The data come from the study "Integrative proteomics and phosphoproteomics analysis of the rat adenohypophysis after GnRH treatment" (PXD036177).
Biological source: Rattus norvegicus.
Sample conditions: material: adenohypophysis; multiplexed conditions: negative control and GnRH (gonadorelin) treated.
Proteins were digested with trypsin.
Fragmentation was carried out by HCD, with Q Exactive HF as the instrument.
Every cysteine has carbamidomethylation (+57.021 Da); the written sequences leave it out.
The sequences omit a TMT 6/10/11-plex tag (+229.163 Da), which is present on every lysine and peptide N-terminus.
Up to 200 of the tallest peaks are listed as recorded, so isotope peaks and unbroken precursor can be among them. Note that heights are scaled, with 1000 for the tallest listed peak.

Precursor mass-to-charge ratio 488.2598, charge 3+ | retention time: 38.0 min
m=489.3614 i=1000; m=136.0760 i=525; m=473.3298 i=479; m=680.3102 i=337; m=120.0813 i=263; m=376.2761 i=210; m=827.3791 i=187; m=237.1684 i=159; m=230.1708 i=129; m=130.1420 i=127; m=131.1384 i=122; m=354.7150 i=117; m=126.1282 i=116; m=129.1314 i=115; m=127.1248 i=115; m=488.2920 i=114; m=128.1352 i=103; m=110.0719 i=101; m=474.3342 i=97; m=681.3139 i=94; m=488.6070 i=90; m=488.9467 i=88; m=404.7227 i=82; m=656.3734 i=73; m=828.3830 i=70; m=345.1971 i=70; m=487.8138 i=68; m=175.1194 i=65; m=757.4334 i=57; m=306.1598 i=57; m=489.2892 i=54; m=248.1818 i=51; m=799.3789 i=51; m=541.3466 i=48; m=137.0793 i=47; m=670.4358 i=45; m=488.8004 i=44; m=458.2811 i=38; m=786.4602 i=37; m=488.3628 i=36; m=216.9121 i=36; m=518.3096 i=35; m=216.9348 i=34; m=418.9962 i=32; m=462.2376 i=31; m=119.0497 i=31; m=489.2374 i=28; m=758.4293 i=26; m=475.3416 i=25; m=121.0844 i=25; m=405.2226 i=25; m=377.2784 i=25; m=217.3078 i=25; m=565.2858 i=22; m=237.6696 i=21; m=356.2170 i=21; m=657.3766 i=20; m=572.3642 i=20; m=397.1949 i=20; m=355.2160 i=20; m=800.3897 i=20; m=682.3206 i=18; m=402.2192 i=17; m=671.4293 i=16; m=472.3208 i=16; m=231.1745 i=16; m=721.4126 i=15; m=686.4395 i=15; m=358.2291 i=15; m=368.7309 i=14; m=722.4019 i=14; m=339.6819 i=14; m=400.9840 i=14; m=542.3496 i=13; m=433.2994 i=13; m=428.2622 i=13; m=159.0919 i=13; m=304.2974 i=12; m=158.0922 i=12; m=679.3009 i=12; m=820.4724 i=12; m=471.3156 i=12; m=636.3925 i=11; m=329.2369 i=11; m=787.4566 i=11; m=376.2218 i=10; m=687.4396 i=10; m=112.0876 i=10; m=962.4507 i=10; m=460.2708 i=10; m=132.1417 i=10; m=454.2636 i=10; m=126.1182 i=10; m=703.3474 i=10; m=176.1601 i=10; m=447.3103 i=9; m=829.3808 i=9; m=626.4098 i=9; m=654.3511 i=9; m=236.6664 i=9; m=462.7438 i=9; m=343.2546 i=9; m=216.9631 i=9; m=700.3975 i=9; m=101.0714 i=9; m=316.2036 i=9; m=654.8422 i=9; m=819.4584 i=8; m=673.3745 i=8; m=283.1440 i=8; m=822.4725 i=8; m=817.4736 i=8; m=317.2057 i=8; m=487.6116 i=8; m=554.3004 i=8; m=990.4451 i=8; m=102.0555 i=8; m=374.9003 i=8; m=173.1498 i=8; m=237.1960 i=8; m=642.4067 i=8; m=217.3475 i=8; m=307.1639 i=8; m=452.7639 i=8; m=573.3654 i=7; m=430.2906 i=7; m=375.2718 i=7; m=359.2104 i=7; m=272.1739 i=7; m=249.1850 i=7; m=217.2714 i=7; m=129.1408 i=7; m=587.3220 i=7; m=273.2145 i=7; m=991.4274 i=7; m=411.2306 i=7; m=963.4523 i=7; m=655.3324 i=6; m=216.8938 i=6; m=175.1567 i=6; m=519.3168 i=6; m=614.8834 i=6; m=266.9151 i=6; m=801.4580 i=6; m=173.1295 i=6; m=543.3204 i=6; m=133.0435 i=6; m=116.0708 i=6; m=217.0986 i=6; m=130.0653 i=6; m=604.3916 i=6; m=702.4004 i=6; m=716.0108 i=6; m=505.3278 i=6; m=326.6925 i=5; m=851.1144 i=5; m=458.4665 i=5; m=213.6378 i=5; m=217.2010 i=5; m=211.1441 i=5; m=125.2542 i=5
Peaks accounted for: 136.0760: immonium Y; 473.3298: y2; 680.3102: b4; 120.0813: immonium F; 376.2761: y1; 827.3791: b5; 237.1684: y2^2+; 230.1708: intact tag; 130.1420: reporter ion; 131.1384: reporter ion; 126.1282: reporter ion; 129.1314: reporter ion; 127.1248: reporter ion; 128.1352: reporter ion; 474.3342: y2 13C; 681.3139: b4 13C; 828.3830: b5 13C; 345.1971: b1; 799.3789: a5; 137.0793: immonium Y 13C; 475.3416: y2 13C2; 121.0844: immonium F 13C; 377.2784: y1 13C; 565.2858: b3; 237.6696: y2^2+ 13C; 682.3206: b4 13C2; 402.2192: b2; 231.1745: intact tag 13C; 636.3925: y3; 962.4507: a6; 132.1417: reporter ion 13C; 126.1182: reporter ion; 829.3808: b5 13C2; 990.4451: b6; 129.1408: reporter ion; 963.4523: a6 13C
Putative IDs:
- N[Deamidated]GYDFYPK | 99%
Mods: deamidation on N1
Formula: C64[13C]8H101N11[15N]2O19
Precursor mass error: +2.0 ppm
Intensity explained: 51%
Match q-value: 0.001
Protein match: Tripeptidyl-peptidase 2 (Tpp2, Q64560)
Location: 116-123
Species: Rattus norvegicus
Precursor neutral mass: 1461.758 Da
Residues the ladder does not order: none